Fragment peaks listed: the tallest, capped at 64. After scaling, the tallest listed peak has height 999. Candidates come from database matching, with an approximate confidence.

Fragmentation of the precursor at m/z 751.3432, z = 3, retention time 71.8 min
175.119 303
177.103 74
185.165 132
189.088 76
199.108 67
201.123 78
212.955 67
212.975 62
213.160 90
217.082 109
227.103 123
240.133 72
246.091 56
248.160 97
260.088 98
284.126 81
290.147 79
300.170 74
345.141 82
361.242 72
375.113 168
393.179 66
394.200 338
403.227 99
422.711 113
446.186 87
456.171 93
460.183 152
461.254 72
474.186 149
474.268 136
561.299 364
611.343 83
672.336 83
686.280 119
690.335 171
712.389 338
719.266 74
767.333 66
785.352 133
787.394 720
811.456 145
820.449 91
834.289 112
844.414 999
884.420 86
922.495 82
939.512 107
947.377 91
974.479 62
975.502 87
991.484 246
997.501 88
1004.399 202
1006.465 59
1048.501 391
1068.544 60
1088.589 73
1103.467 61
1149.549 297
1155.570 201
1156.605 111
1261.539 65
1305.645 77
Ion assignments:
| m/z | ion |
|---|---|
| 844.414 | y8 |
| 787.394 | y7 |
| 1048.501 | y10 |
| 561.299 | y5 |
| 394.200 | y7++ |
| 175.119 | y1 |
| 1149.549 | y11 |
| 991.484 | y9 |
| 1004.399 | b10 |
| 690.335 | y6 |
| 375.113 | b4 |
| 460.183 | internal-DVNM |
| 474.186 | b5 |
| 474.268 | y4 |
| 227.103 | internal-PE |
| 422.711 | y8++ |
| 834.289 | b8 |
| 217.082 | internal-ES |
| 403.227 | y3 |
| 260.088 | b3 |
| 456.171 | b5-H2O |
| 947.377 | b9 |
| 446.186 | a5 |
| 672.336 | y6-H2O |
| 284.126 | internal-GPE |
| 290.147 | y2 |
| 201.123 | internal-VT |
| 1305.645 | y13 |
| 189.088 | internal-ES-CO |
| 719.266 | b7 |
| 199.108 | internal-PE-CO |
| 1261.539 | b13 |
| 1103.467 | b11 |
| 246.091 | internal-NM |
Possible peptides:
  SGDDVNMDIGVTGFGPESAIDR 99%
Modifications: none
Molecular formula: C93H146N26O37S
Mass error: +0.7 ppm
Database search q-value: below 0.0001
Measured neutral mass: 2251.008 Da
Order not fixed by the main ion series: S1-D3, N6-M7
Further peaks fit a co-eluting peptide: LVPNM[Oxidation]TPEVVSEQVTSYLTK [z=3] - b2 213.160, y2 248.160, y3 361.242, y5 611.343, y6 712.389, y7 811.456, y8 939.512, b9 997.501

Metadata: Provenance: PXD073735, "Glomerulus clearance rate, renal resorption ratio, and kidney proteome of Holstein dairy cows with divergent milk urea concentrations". Species sampled: Bos taurus. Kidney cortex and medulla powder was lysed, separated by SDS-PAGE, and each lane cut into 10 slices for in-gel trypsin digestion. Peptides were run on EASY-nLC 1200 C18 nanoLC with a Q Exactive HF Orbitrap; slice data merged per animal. Sample conditions: strain: German Holstein; material: kidney cortex and medulla; medium: total mixed ration, 15% crude protein. Peptides were produced with trypsin as the protease. The spectra were recorded on Q Exactive HF.